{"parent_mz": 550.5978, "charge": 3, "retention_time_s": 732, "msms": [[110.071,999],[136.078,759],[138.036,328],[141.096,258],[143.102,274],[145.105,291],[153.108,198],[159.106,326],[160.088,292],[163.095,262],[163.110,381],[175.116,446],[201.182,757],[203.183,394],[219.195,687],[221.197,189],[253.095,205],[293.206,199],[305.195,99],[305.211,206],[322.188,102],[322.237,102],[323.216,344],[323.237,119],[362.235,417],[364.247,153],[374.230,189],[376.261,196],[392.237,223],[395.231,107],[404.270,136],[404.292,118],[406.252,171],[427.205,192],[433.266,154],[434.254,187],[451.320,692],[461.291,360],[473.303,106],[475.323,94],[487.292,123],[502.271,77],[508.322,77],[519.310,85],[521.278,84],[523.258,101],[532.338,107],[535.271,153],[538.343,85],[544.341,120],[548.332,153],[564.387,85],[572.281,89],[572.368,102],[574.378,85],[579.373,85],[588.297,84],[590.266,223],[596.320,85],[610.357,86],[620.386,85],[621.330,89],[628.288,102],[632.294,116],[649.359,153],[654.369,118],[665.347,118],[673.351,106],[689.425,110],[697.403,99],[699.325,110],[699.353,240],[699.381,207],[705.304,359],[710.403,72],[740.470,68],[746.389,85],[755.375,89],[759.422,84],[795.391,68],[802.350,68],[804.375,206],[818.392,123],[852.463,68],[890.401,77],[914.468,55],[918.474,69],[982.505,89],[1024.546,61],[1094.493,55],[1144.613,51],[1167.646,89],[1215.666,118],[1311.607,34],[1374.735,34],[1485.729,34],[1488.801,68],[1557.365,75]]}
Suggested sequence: [iTRAQ8plex]-SSYGFVDYHDR
Assignment confidence: high
Not ruled out: none in contention
Molecular formula: C67[13C]7H104N19[15N]O23
Calculated monoisotopic mass: 1648.7788 Da
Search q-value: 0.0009
Neutral mass: 1648.772 Da
Fragment matches:
- 110.07: imm. H
- 136.08: imm. Y
- 175.12: y1+
- 305.21: intact tag
- 364.25: a1+
- 392.24: b1+
- 427.21: y3+
- 590.27: y4+
- 699.35: b4+
- 705.30: y5+
- 804.38: y6+

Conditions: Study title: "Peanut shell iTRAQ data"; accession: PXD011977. This one is from Arachis hypogaea. Sample details: run type: fraction series; material: shell; extract: high-pH reversed-phase peptide fraction; itraq channels: mixed treatment conditions. Cleaved with trypsin. Measurements were performed with TripleTOF 5600 as the instrument.